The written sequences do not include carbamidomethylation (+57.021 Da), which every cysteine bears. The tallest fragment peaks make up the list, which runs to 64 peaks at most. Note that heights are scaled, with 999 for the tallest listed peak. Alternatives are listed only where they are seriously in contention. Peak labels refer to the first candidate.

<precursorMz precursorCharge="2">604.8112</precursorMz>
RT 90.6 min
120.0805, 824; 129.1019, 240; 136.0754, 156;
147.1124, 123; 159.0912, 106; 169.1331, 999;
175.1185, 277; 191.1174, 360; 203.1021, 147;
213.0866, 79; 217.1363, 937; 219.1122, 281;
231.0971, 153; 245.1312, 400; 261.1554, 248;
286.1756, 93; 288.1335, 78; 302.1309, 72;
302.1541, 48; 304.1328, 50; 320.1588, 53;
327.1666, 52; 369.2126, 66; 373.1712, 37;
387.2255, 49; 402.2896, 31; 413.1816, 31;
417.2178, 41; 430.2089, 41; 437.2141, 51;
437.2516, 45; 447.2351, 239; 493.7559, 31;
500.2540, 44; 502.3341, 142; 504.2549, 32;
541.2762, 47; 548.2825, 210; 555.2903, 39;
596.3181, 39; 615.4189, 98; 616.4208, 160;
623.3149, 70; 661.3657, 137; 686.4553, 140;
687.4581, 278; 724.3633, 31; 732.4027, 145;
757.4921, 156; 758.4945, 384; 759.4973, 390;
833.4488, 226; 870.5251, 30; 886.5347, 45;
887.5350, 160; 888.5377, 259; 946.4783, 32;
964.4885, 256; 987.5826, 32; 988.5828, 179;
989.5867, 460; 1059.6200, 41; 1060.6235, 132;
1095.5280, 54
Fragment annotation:
* 129.1019 = y1-H2O
* 147.1124 = y1
* 159.0912 = immonium W
* 217.1363 = a2
* 245.1312 = b2
* 261.1554 = y2
* 286.1756 = TAL internal
* 304.1328 = MTA internal
* 387.2255 = TALT internal
* 417.2178 = MTAL internal
* 430.2089 = y3-NH3
* 447.2351 = y3
* 548.2825 = y4
* 661.3657 = y5
* 732.4027 = y6
* 833.4488 = y7
* 946.4783 = y8-H2O
* 964.4885 = y8
* 1095.5280 = y9
Likeliest peptide: LMMTALTWNK
Probability: 99%
Elemental formula: C54H89N13O14S2
Theoretical neutral mass: 1207.6093 Da
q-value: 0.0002
Observed mass: 1207.608 Da
Order not shown by the fragments: none
Likely also present: FATEAAITILR, charge 2, m/z 603.35; its peaks: y1 175.1185, b2 219.1122, b3 320.1588, y4 502.3341, y5 615.4189, y6 686.4553, y7 757.4921, y8 886.5347, y9 987.5826

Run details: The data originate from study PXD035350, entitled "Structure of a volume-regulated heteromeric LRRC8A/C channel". The study's record names Homo sapiens and Mus musculus. Proteins were subjected to digestion with trypsin. MS instrument: Orbitrap Exploris 480.